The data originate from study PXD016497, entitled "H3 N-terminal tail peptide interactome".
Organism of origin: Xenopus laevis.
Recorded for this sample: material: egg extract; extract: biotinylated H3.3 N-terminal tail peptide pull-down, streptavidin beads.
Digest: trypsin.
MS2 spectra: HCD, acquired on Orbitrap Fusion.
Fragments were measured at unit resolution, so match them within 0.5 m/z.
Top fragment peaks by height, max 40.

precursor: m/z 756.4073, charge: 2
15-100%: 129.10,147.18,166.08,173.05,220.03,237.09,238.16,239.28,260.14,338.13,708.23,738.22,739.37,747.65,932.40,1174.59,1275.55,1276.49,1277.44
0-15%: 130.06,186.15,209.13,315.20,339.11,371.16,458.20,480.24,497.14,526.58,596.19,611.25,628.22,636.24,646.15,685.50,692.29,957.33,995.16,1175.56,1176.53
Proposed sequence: VHTLETANSGLELK, probability 0.90
Elemental formula: C65H110N18O23
Precursor mass error: +0.6 ppm
Labelled peaks:
- 237.09: b2
- 1275.55: y12
- 1276.49: y12 isotope
- 747.65: prec-H2O 2+
- 129.10: y1-H2O
- 338.13: b3
- 220.03: b2-NH3
- 1174.59: y11
- 147.18: y1
- 932.40: y9
- 260.14: y2
- 371.16: y3-H2O
- 209.13: a2
- 1175.56: y11 isotope
- 628.22: y6-H2O